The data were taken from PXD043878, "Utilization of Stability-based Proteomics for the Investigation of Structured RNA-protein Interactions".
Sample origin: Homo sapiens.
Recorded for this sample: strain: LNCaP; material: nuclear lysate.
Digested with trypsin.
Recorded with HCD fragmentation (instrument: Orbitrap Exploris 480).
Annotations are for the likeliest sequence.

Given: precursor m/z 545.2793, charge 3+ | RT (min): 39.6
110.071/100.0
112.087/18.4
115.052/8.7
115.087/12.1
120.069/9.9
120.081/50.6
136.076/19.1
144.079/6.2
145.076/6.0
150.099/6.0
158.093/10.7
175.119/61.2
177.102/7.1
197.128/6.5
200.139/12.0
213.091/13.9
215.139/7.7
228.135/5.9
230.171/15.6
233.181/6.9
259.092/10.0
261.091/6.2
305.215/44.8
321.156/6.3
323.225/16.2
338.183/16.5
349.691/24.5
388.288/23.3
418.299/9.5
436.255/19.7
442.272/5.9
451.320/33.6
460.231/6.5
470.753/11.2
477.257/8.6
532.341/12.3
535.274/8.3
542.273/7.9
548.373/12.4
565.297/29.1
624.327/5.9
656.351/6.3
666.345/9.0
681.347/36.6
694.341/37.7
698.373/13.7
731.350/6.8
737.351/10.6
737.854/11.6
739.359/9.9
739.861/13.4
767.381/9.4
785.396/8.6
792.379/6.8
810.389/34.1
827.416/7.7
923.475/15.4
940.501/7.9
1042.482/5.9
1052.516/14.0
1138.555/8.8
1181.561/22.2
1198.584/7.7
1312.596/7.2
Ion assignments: 175.119 [y1]; 120.081 [imm F]; 305.215 [tag ion]; 694.341 [b3]; 681.347 [y5-NH3]; 810.389 [y6-NH3]; 565.297 [b2]; 349.691 [y5++]; 1181.561 [y9-NH3]; 436.255 [b1]; 136.076 [imm Y]; 112.087 [imm R-NH3]; 338.183 [y2]; 923.475 [y7-NH3]; 1052.516 [y8-NH3]; 698.373 [y5]; 470.753 [y7++]; 158.093 [y1-NH3]; 259.092 [int(EE)]; 666.345 [a3]; 477.257 [y3-NH3]; 535.274 [y8++]; 940.501 [y7]; 827.416 [y6]; 1198.584 [y9]; 321.156 [y2-NH3]; 624.327 [y4-NH3]
Possible peptides: {"(tmtpro)-MEEIEGFRYR": "99%"}
Precursor error: -5.7 ppm; Bonds covered: 7 of 9; Source protein: Probable ATP-dependent RNA helicase DDX56 (DDX56, Q9NY93); Protein positions: 420-429; Taxon: Homo sapiens